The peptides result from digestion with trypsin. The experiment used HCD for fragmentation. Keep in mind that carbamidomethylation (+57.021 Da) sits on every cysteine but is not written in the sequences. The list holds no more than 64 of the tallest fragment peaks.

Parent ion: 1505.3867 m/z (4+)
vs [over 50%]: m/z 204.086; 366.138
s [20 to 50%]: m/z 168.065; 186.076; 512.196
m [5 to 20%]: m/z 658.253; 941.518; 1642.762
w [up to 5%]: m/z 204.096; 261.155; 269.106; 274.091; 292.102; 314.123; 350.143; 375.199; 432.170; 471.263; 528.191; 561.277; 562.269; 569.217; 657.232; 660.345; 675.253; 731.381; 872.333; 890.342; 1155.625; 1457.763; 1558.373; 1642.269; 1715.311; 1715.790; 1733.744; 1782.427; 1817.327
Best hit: no confident match